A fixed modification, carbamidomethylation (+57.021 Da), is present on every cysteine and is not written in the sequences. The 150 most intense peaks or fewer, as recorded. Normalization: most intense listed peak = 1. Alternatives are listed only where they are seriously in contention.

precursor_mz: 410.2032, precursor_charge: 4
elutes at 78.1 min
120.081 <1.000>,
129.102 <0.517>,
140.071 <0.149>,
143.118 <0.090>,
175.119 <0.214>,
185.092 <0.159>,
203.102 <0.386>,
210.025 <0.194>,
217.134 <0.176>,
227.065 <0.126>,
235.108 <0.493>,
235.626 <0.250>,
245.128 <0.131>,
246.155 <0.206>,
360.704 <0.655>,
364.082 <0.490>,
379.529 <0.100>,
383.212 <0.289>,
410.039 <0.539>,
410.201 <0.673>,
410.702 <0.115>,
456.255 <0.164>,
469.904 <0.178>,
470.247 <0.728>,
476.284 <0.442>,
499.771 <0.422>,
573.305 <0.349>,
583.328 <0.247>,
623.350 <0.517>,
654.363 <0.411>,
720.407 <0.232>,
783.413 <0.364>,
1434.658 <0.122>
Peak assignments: 175.12 y1 +R; 246.16 y2 +A; 383.21 y3 +H; 470.25 y4 +S; 235.63 y4++; 583.33 y5 +I; 654.36 y6 +A; 783.41 y7 +E; 456.26 y8++ +K; 499.77 y9++ +S; 573.31 y10++ +F; 469.90 y12+++ +DF; 203.10 a2; 410.20 prec++++; 235.11 internal FS; 120.08 imm(F)
First choice: TEDFFSKEAISHAR (prob. 99%)
Monoisotopic mass: 1636.7845 Da; Precursor mass error: -0.5 ppm; Bond coverage: 11 of 13; Protein match: Uncharacterized protein (C3747_18g1345c, A0A2V2XAL5); Protein positions: 28-41; Protein's organism: Trypanosoma cruzi; Observed mass: 1636.784 Da

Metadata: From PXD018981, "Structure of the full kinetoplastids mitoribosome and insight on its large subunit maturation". Species in the dataset: Leishmania tarentolae and Trypanosoma cruzi cruzi. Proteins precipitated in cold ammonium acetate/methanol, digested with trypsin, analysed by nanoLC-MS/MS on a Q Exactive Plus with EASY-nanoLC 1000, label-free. Proteolysis: trypsin.